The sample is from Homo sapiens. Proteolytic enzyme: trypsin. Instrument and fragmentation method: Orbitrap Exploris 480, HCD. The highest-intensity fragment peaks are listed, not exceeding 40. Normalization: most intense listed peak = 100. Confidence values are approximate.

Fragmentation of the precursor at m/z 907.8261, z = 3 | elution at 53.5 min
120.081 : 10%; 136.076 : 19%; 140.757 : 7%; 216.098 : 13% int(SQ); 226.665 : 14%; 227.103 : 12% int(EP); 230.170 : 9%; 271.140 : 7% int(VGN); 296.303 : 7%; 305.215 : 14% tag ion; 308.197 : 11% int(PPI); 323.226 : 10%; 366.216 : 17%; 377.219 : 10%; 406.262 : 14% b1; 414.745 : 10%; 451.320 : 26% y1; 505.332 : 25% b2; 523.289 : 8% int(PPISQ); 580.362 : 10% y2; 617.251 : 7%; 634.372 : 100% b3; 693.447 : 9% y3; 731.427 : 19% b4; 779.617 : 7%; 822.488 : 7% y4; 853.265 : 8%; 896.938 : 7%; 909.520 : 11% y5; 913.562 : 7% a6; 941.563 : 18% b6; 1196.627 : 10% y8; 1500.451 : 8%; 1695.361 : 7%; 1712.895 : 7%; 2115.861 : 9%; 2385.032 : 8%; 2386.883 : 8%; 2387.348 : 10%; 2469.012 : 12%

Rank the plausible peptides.
[TMTpro]-TVEPPISQVGNVDTASELEK[TMTpro]
Estimated probability: 0.99

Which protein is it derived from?
SR-related and CTD-associated factor 4 (SCAF4, O95104), residues 1092 to 1111.

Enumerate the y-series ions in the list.
y1, y2, y3, y4, y5 and y8.

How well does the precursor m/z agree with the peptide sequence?
The calculated m/z comes out at 907.8316, for an error of -6.0 ppm.

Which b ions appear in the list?
b1, b2, b3, b4 and b6.